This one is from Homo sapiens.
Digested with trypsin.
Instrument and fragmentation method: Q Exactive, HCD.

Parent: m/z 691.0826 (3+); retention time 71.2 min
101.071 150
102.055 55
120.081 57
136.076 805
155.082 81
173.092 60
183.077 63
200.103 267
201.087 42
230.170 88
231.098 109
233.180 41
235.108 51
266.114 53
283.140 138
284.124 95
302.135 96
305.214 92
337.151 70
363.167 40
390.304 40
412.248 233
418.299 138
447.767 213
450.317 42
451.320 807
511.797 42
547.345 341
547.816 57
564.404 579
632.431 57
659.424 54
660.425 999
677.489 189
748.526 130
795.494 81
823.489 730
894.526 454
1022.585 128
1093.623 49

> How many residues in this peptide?
It contains 13 residues.

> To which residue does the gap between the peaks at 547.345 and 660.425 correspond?
Subtraction gives 113.080, which matches the residue mass of leucine or isoleucine (L/I) (113.084).

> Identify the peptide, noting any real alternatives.
1. [+304.2071]-LELYAQATEALLK[+304.2071]: secure, 99%

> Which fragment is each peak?
451.320 y1, 564.404 y2, 677.489 y3, 748.526 y4, 418.299 b1, 547.345 b2, 660.425 b3, 823.489 b4, 894.526 b5, 1022.585 b6, 1093.623 b7, 390.304 a1, 632.431 a3, 795.494 a4, 155.082 AT-H2O internal, 173.092 AT internal, 183.077 EA-H2O internal, 200.103 AQ internal, 201.087 EA internal, 231.098 TE internal, 235.108 YA internal, 284.124 ATE-H2O internal, 302.135 ATE internal, 363.167 YAQ internal, 101.071 imm. Q, 102.055 imm. E, 136.076 imm. Y, 305.214 whole tag

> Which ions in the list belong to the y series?
y1, y2, y3 and y4.

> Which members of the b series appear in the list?
b1, b2, b3, b4, b5, b6 and b7.